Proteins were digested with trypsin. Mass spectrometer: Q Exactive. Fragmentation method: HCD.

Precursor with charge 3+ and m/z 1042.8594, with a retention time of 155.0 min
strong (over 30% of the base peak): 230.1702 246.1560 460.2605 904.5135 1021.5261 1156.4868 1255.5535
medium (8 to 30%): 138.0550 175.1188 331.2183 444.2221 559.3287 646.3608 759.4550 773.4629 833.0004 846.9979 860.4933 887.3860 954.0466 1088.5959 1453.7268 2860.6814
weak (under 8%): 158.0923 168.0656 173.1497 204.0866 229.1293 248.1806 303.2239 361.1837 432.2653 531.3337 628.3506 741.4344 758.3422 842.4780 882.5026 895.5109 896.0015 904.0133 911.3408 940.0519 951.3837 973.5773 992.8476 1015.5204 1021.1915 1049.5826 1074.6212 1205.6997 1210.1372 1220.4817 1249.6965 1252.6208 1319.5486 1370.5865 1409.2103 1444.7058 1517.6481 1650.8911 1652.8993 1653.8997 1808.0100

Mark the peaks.
  158.0923 y1-NH3
  175.1188 y1
  229.1293 y2-NH3
  230.1702 whole tag
  246.1560 y2
  303.2239 a1
  331.2183 b1
  361.1837 y3
  432.2653 a2
  444.2221 y4-CH4SO
  460.2605 b2
  531.3337 a3
  559.3287 b3
  628.3506 b4-H2O
  646.3608 b4
  741.4344 b5-H2O
  758.3422 y7-CH4SO
  773.4629 b10++
  842.4780 b6-H2O
  846.9979 b11++
  860.4933 b6
  887.3860 y8-CH4SO
  895.5109 b12-H2O++
  896.0015 b12-NH3++
  904.5135 b12++
  951.3837 y8
  954.0466 b13++
  973.5773 b7
  1021.5261 parent-CH4SO+++
  1074.6212 b8
  1088.5959 b16++
  1156.4868 y11-CH4SO
  1210.1372 b18++
  1220.4817 y11
  1255.5535 y12-CH4SO
  1319.5486 y12
  1370.5865 y13-CH4SO
  1517.6481 y14-CH4SO
  1808.0100 b12

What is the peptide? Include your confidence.
[+229.1629]-TEVSLTLTNK[+229.1629]FDVPGDENAEM[+15.9949]DAR (99%)

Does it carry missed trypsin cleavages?
Yes: after K10 (1 in all).

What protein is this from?
Ras GTPase-activating-like protein IQGAP1 (IQGAP1, P46940), residues 1359 to 1382.

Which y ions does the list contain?
y1, y2, y3, y8, y11 and y12.